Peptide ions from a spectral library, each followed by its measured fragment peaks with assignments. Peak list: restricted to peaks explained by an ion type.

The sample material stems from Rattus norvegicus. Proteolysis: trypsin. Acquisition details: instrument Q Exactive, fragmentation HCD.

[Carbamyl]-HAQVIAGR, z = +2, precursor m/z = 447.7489
714.424 [100] "y7"
643.387 [77] "y6"
515.328 [61] "y5"
416.259 [49] "y4"
252.108 [43] "b2"
363.140 [43] "b3-NH3"
175.118 [32] "y1"
153.077 [27] "a1"
181.072 [24] "b1"
303.176 [21] "y3"
626.361 [18] "y6-NH3"
286.150 [11] "y3-NH3"
215.114 [9] "y2-NH3"
462.209 [6] "b4-NH3"
232.139 [6] "y2"
158.091 [5] "y1-NH3"
299.168 [5] "internal-AQV"
Match confidence: very likely, 90%

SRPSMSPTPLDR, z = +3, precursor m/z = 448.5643
500.281 [100] "y4"
646.295 [54] "b6"
175.119 [34] "y1"
559.264 [29] "b5"
618.302 [26] "a6"
628.286 [25] "b6-H2O"
698.380 [22] "y6"
531.269 [22] "a5"
428.224 [18] "b4"
680.370 [17] "y6-H2O"
250.644 [17] "y4++"
403.230 [15] "y3"
227.114 [14] "b2-NH3"
601.329 [12] "y5"
171.113 [11] "internal-PT-CO"
244.140 [10] "b2"
323.651 [6] "b6++"
183.149 [5] "internal-PL-CO"
290.147 [5] "y2"
185.092 [5] "internal-PS"
199.107 [5] "internal-PT"
410.214 [4] "b4-H2O"
158.092 [3] "y1-NH3"
181.097 [3] "internal-PT-H2O"
157.097 [2] "internal-PS-CO"
326.170 [2] "internal-PLD"
211.143 [2] "internal-PL"
442.555 [2] "prec-H2O+++"
Match confidence: near certain, 99%

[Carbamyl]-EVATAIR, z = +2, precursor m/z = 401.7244
531.324 [100] "y5"
173.056 [79] "b1"
630.392 [55] "y6"
460.286 [53] "y4"
145.060 [31] "a1"
175.119 [25] "y1"
359.239 [21] "y3"
272.124 [20] "b2"
513.315 [16] "y5-H2O"
271.176 [8] "y2-NH3"
288.202 [7] "y2"
244.129 [6] "a2"
612.383 [5] "y6-H2O"
342.214 [5] "y3-NH3"
257.161 [5] "y5-H2O++"
173.092 [4] "internal-AT"
443.261 [3] "y4-NH3"
158.092 [3] "y1-NH3"
155.081 [3] "internal-AT-H2O"
157.133 [2] "internal-AI-CO"
145.097 [1] "internal-AT-CO"
171.113 [1] "internal-VA"
185.129 [1] "internal-AI"
442.274 [1] "y4-H2O"
143.118 [1] "internal-VA-CO"
Match confidence: very likely, 90%